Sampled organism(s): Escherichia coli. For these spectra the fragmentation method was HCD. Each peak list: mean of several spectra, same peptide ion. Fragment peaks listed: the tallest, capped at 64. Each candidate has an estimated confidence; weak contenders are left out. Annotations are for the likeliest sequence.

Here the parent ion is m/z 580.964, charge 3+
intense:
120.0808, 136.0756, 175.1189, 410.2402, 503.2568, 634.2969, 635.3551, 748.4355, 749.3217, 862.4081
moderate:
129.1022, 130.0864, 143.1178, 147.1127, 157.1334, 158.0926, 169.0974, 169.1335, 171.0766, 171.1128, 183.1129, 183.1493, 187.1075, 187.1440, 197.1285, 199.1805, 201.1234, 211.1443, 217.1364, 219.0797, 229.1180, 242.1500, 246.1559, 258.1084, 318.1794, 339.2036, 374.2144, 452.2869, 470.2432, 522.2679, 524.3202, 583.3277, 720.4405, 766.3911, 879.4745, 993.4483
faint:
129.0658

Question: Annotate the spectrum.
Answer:
m/z 175.12: y(1)+
m/z 246.16: y(2)+
m/z 374.21: y(3)+
m/z 503.26: y(4)+
m/z 634.30: y(5)+
m/z 749.32: y(6)+
m/z 862.41: y(7)+
m/z 993.45: y(8)+
m/z 211.14: b(2)+
m/z 410.24: b(4)+
m/z 635.36: b(6)+
m/z 748.44: b(7)+
m/z 879.47: b(8)+
m/z 158.09: y(1)-NH3+
m/z 183.15: a(2)+
m/z 720.44: a(7)+
m/z 169.10: int. PA
m/z 201.12: int. LD-CO
m/z 229.12: int. LD
m/z 242.15: int. QL
m/z 258.11: int. EQ
m/z 339.20: int. PQL
m/z 470.24: int. PQLM
m/z 522.27: int. PAQPQ
m/z 583.33: int. PQLML

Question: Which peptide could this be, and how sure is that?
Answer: IPAQPQLMLDMEQAR
P(correct): 99%